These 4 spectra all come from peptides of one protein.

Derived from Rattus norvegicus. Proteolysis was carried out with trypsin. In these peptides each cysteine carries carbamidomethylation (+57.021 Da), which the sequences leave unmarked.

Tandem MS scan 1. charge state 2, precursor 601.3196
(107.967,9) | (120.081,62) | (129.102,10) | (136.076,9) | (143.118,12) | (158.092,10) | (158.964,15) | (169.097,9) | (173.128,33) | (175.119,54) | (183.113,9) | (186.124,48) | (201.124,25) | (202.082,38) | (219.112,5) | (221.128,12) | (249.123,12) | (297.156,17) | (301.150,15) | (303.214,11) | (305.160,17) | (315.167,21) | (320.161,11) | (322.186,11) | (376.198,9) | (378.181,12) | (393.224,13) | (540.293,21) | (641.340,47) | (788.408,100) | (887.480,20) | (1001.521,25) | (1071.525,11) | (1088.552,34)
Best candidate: ISNVFTFAFR
P(correct): 0.99
Identified fragments: 120.081 = imm. F | 158.092 = y1-NH3 | 173.128 = a2 | 175.119 = y1 | 183.113 = b2-H2O | 201.124 = b2 | 202.082 = SN internal | 219.112 = FA internal | 221.128 = FT-CO internal | 249.123 = FT internal | 297.156 = b3-H2O | 301.150 = SNV internal | 305.160 = y2-NH3 | 315.167 = b3 | 320.161 = TFA internal | 322.186 = y2 | 376.198 = y3-NH3 | 393.224 = y3 | 540.293 = y4 | 641.340 = y5 | 788.408 = y6 | 887.480 = y7 | 1001.521 = y8 | 1071.525 = y9-NH3 | 1088.552 = y9

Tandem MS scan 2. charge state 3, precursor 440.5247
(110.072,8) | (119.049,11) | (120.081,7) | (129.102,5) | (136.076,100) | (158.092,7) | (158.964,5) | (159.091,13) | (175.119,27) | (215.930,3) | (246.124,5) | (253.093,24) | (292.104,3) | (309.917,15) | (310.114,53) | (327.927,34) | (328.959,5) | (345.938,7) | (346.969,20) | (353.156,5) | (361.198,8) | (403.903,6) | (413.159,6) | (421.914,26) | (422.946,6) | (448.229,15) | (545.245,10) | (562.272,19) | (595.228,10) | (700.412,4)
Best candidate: DHGMPGYNSWR
P(correct): 0.99
Identified fragments: 110.072 = imm. H | 136.076 = imm. Y | 158.092 = y1-NH3 | 159.091 = imm. W | 175.119 = y1 | 253.093 = b2 | 292.104 = b3-H2O | 310.114 = b3 | 361.198 = y2 | 448.229 = y3 | 545.245 = y4-NH3 | 562.272 = y4 | 595.228 = b6

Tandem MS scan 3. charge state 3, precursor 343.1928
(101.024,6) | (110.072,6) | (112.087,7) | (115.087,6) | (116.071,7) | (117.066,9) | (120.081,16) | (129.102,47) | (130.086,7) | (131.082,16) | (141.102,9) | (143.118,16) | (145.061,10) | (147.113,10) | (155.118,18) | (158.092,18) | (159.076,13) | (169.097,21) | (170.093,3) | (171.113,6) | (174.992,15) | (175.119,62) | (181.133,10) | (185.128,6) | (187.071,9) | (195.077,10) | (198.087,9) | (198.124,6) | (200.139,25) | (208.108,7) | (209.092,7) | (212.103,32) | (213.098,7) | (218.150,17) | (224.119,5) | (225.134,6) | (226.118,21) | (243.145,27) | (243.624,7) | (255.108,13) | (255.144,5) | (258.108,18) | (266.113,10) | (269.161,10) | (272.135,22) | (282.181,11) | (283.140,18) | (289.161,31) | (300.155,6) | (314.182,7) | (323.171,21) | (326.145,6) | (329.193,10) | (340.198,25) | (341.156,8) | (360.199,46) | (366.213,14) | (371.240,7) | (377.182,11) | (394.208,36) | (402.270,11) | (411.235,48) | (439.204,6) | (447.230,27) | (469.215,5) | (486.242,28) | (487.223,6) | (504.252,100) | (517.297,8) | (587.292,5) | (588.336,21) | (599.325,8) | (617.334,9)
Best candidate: KNPALGSANR
P(correct): 0.99
Identified fragments: 112.087 = imm. R-NH3 | 117.066 = GS-CO internal | 131.082 = SA-CO internal | 141.102 = PA-CO internal | 143.118 = LG-CO internal | 145.061 = GS internal | 158.092 = y1-NH3 | 159.076 = SA internal | 169.097 = PA internal | 171.113 = LG internal | 175.119 = y1 | 185.128 = AL internal | 212.103 = NP internal | 224.119 = y4++ | 225.134 = b2-H2O | 226.118 = b2-NH3 | 243.145 = b2 | 243.624 = y5-H2O++ | 272.135 = y2-NH3 | 282.181 = PAL internal | 283.140 = NPA internal | 289.161 = y2 | 323.171 = b3-NH3 | 340.198 = b3 | 360.199 = y3 | 394.208 = b4-NH3 | 411.235 = b4 | 447.230 = y4 | 486.242 = y5-H2O | 487.223 = y5-NH3 | 504.252 = y5 | 599.325 = y6-H2O | 617.334 = y6

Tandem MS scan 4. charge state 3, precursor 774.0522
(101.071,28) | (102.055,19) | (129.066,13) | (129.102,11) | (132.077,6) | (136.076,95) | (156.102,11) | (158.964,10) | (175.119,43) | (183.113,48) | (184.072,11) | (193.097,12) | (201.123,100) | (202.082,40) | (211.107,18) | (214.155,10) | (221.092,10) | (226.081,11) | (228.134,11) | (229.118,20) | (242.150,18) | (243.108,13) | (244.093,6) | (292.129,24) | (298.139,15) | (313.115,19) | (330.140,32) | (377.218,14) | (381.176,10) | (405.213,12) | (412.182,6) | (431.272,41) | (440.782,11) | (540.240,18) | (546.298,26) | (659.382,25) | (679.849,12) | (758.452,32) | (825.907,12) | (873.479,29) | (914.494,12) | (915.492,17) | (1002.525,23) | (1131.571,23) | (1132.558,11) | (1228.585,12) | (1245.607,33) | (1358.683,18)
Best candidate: EVSNQIAGYLNEEDVLDQKR
P(correct): 0.99
Identified fragments: 101.071 = imm. Q | 102.055 = a1 | 129.066 = AG internal | 136.076 = imm. Y | 175.119 = y1 | 184.072 = SN-H2O internal | 193.097 = GY-CO internal | 201.123 = a2 | 202.082 = SN internal | 211.107 = b2-H2O | 214.155 = QI-CO internal | 221.092 = GY internal | 226.081 = NE-H2O internal | 228.134 = LN internal | 229.118 = b2 | 242.150 = QI internal | 243.108 = NQ internal | 244.093 = NE internal | 292.129 = AGY internal | 298.139 = b3-H2O | 330.140 = SNQ internal | 405.213 = IAGY internal | 412.182 = b4-H2O | 431.272 = y3 | 540.240 = b5-H2O | 546.298 = y4 | 659.382 = y5 | 679.849 = y11++ | 758.452 = y6 | 873.479 = y7 | 1002.525 = y8 | 1131.571 = y9 | 1228.585 = y10-NH3 | 1245.607 = y10 | 1358.683 = y11

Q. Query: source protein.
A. Lactoperoxidase (Lpo, A0ABK0KX43).

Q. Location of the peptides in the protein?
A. KNPALGSANR (203-212), EVSNQIAGYLNEEDVLDQKR (248-267), ISNVFTFAFR (510-519), DHGMPGYNSWR (614-624).

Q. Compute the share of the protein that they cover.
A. 51 of 766 residues covered (7%).